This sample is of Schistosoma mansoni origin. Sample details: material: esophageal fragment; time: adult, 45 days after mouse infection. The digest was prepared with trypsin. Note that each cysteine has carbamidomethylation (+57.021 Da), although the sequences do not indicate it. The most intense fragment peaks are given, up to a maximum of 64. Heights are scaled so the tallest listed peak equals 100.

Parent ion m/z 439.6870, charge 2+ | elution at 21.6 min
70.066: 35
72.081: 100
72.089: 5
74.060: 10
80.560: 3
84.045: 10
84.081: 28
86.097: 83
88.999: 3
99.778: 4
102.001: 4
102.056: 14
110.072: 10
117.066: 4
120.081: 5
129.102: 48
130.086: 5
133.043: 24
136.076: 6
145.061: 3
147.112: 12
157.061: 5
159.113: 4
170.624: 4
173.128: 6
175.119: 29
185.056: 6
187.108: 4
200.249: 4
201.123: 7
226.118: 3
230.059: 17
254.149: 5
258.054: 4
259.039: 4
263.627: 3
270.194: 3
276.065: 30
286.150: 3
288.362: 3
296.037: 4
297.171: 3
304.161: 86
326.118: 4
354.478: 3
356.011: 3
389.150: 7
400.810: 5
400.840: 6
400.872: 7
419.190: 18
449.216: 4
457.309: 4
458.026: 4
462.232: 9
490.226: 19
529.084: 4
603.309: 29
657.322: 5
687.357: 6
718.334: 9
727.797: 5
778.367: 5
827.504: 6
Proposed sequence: CDLADER 0.99
PTMs: only the fixed ones
Error: -0.6 ppm
Share of listed intensity explained: 44%
Bond coverage: 6 of 6
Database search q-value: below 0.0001
From protein: small monomeric GTPase (G4VE67)
Protein positions: 118-124
Neutral mass: 877.359 Da
Residues the ladder does not order: none
Fragment annotation: immonium E-H2O = 84.05, immonium L/I = 86.10, immonium E = 102.06, a1 = 133.04, y1 = 175.12, b2-H2O = 258.05, b2 = 276.07, y2-H2O = 286.15, y2 = 304.16, b3 = 389.15, y3 = 419.19, y4 = 490.23, y5 = 603.31, y6 = 718.33